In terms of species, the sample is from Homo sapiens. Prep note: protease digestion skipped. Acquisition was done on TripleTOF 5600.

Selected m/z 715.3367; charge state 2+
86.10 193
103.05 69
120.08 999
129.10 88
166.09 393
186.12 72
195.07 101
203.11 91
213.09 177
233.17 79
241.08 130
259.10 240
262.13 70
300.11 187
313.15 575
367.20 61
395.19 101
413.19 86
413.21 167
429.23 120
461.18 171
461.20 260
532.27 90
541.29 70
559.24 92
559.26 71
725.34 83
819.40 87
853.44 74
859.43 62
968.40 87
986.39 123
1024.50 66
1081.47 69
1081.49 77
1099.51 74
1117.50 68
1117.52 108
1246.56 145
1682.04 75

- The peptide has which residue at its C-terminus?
  That is phenylalanine (F).

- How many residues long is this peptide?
  Number of residues: 12.

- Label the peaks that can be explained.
  86.10	imm L/I
120.08	imm F
166.09	y1
186.12	int GK
213.09	int PD
241.08	b2-H2O
259.10	b2
313.15	y2
559.26	b10^2
725.34	y6
853.44	y7
1024.50	y9
1099.51	b10-H2O
1117.52	b10
1246.56	b11-H2O

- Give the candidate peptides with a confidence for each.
  EEFNGKPDSLFF (0.99)

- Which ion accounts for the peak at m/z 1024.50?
  m/z 1024.50 is labelled y9, which refers to the last 9 residues (NGKPDSLFF), charge 1+.

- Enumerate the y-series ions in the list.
  y1, y2, y6, y7 and y9.